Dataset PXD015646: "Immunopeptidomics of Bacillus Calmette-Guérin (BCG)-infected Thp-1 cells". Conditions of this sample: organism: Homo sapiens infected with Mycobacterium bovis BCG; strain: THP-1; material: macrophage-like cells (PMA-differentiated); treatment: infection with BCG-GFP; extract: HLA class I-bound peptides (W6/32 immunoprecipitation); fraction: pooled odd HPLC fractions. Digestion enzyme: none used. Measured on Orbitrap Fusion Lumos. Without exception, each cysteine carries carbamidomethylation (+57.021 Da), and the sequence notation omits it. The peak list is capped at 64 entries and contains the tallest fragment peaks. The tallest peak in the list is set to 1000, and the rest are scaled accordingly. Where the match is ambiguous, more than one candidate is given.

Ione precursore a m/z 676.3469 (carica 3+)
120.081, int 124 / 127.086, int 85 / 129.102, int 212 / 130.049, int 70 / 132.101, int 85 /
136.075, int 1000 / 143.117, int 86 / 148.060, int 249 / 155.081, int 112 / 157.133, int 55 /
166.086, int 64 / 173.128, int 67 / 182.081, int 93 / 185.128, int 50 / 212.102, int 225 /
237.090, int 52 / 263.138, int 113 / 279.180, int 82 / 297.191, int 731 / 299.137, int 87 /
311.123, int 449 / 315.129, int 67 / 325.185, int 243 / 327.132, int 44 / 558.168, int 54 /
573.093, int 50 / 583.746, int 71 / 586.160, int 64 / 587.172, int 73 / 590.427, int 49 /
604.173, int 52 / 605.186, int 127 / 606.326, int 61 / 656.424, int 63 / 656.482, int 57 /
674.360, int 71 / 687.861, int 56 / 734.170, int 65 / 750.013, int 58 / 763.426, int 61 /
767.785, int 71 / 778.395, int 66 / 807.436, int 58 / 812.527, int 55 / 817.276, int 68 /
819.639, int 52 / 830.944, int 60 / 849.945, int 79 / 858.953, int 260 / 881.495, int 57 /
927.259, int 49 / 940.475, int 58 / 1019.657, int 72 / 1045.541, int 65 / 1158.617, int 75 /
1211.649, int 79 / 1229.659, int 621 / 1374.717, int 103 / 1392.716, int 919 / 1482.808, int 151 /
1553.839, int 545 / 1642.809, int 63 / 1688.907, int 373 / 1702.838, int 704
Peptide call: GPGIPGRFTKEAGTLAYYE
Estimated confidence: 0.90
Formula: C93H139N23O28
Mass error: +1.4 ppm
Explained intensity: 53%
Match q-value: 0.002
Peaks accounted for: y1 (148.060), y2 (311.123), y15 (1702.838), b2 (155.081), b3 (212.102), b4 (325.185), b12 (1211.649), b12(2+) (606.326), b15 (1482.808), b16 (1553.839), b17(2+) (858.953), y1-H2O (130.049), b17-H2O(2+) (849.945), a2 (127.086), a4 (297.191), int. LA-CO (157.133), int. LA (185.128), int. YY-CO (299.137), int. YY (327.132), immonium F (120.081), immonium Y (136.075)